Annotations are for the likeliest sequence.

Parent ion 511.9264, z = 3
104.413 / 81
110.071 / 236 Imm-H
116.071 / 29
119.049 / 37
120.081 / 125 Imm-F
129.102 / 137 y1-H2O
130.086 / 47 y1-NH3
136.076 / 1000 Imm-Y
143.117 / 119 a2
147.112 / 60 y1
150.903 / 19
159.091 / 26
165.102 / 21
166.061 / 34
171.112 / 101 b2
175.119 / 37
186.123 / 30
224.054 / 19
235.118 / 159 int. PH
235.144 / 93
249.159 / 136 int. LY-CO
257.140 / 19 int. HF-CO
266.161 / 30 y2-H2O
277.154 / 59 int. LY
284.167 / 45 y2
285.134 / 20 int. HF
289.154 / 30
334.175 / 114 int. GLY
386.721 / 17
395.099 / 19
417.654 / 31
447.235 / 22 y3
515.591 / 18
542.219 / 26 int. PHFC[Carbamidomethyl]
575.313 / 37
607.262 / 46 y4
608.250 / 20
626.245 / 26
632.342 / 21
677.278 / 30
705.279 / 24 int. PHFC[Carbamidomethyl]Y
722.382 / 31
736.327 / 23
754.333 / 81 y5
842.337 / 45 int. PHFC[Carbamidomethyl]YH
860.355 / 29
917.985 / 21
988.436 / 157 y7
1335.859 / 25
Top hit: LGLYVPHFC[Carbamidomethyl]YHK - high, 98%
PTMs: carbamidomethylation on C9; Elemental formula: C74H104N18O16S; Matched intensity: 78%; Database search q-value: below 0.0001; Protein match: NADH-quinone oxidoreductase (nuoG, A0ABR4RKZ8); Residues: 26-37

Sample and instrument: This one is from Bordetella bronchiseptica. The sample: material: cells; medium: Stainer-Scholte medium. Cleavage enzyme: trypsin. Instrument used: Q Exactive.